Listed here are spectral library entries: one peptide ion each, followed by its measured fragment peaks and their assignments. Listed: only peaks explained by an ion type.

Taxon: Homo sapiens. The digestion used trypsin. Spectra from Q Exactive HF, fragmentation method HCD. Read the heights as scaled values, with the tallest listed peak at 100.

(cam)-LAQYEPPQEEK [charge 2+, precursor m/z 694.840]
BEGIN PEAKS
(101.07, 10) = imm. Q
(102.06, 3) = imm. E
(129.10, 10) = y(1)-H2O+
(136.08, 5) = imm. Y
(143.12, 94) = a(1)+
(147.11, 4) = y(1)+
(200.10, 4) = internal AQ
(214.15, 53) = a(2)+
(226.12, 4) = internal PQ
(242.15, 26) = b(2)+
(292.13, 3) = internal QY
(323.17, 4) = internal PPQ
(364.18, 3) = y(6)++
(370.21, 15) = b(3)+
(405.20, 3) = y(3)+
(421.17, 4) = internal QYE
(452.21, 9) = internal EPPQ
(516.23, 4) = y(4)-NH3+
(565.26, 5) = y(9)-H2O++
(581.26, 7) = internal PPQEE
(630.31, 14) = y(5)+
(709.35, 8) = y(6)-H2O+
(727.36, 100) = y(6)+
(856.40, 6) = y(7)+
(1019.46, 9) = y(8)+
(1130.50, 10) = y(9)-NH3+
(1147.51, 5) = y(9)+
(1218.55, 4) = y(10)+
END PEAKS
Match confidence: 85%